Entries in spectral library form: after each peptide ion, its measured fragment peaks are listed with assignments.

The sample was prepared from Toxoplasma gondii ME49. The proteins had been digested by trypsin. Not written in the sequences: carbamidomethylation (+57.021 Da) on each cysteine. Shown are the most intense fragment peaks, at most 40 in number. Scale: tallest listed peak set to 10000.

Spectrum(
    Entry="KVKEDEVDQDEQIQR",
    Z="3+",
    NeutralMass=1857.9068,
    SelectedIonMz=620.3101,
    peaks={603.244: 10000, 788.391: (8711, "y6"), 614.637: (8298, "precursor-NH3^3"), 673.362: (7773, "y5"), 416.262: (7459, "y3"), 400.730: 7087, 568.695: 6884, 729.378: (6831, "b6"), 602.346: 6826, 614.315: 6223, 1031.477: (5938, "y8"), 544.320: (5855, "y4"), 472.240: (5764, "b8^2"), 175.119: (5694, "y1"), 593.782: (5467, "b10^2"), 899.423: (5107, "y7-NH3"), 614.278: 5066, 421.224: 4430, 584.341: 4169, 658.304: (4149, "b11^2"), 602.203: 3917, 779.839: 3669, 828.447: (3605, "b7"), 916.453: (3529, "y7"), 835.864: 3525, 656.314: 3510, 531.571: 3457, 611.315: 3337, 599.744: 3118, 546.273: 2961, 677.409: 2913, 611.274: 2868, 303.177: (2789, "y2"), 602.754: 2684, 943.470: (2663, "b8"), 585.270: (2640, "b10-NH3^2"), 666.063: 2488, 842.424: 2457, 578.115: 2413, 245.077: (2390, "int(ED)")}
)
Probability correct: 99%

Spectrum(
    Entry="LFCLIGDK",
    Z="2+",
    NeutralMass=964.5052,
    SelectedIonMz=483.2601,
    peaks={705.360: (10000, "y6"), 233.165: (5073, "a2"), 650.362: 4443, 852.427: (4043, "y7"), 261.160: (2834, "b2"), 522.303: 1930, 438.276: 1545, 384.214: 1503, 465.239: 1487, 432.246: (1311, "y4"), 704.395: 1311, 474.262: 1225, 288.203: 1174, 175.119: 1133, 737.394: 1123, 592.315: 1119, 147.113: (1067, "y1"), 203.066: 1061, 418.380: 1044, 381.201: 1014, 375.235: 1011, 421.190: (998, "b3"), 370.209: 996, 426.718: (971, "y7^2"), 240.099: 929, 175.071: 901, 688.430: 892, 708.430: 887, 687.386: 853, 593.340: 839, 319.161: (826, "y3"), 227.176: (825, "int(LI)"), 591.310: 803, 262.153: 793, 398.218: 759, 545.330: (738, "y5"), 201.123: 716, 298.104: 706, 456.281: 690, 698.731: 689}
)
Probability correct: 99%